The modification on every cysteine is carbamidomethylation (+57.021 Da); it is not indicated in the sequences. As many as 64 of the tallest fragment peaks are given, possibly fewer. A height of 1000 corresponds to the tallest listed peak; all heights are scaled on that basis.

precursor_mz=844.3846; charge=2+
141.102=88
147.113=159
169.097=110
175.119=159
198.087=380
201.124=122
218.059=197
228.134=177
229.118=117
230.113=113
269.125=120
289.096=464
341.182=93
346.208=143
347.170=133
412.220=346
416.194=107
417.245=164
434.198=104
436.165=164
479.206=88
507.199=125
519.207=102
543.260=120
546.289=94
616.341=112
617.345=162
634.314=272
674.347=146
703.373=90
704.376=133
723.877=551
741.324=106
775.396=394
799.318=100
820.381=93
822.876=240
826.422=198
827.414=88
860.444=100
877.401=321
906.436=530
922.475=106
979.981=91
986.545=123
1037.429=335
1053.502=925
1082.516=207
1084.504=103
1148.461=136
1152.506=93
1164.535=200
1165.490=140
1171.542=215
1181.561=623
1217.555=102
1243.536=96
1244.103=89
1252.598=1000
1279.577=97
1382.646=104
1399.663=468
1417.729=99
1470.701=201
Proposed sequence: GCAFAQFMTQEAAQK (prob. 99%)
Formula: C72H110N20O23S2
Calculated mass: 1686.7494 Da
Share of listed intensity explained: 49%
Backbone bonds with an ion: 12 of 14
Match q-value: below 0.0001
Source protein: RNA-binding protein 28 (RBM28, Q9NW13)
Protein's organism: Homo sapiens
Identified fragments:
| m/z | ion |
|---|---|
| 1252.598 | y11 |
| 1053.502 | y9 |
| 1181.561 | y10 |
| 906.436 | y8 |
| 1399.663 | y12 |
| 289.096 | b3 |
| 775.396 | y7 |
| 1470.701 | y13 |
| 1164.535 | y10-NH3 |
| 218.059 | b2 |
| 417.245 | y4 |
| 436.165 | b4 |
| 147.113 | y1 |
| 674.347 | y6 |
| 346.208 | y3 |
| 347.170 | internal FAQ |
| 507.199 | b5 |
| 230.113 | internal TQ |
| 1382.646 | y12-NH3 |
| 546.289 | y5 |
| 479.206 | a5 |

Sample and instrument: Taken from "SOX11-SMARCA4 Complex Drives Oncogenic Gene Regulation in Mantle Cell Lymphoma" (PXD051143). organism=Homo sapiens. Conditions of this sample: strain: JVM2; material: nuclear protein extract; genotype: BioID2 only (control); treatment: doxycycline 0.1 ug/mL and biotin 50 uM; time: 24 h; extract: streptavidin pull-down of biotinylated proteins. The enzyme used for digestion was trypsin. Instrument used: Orbitrap Fusion Lumos. Fragmentation used: HCD.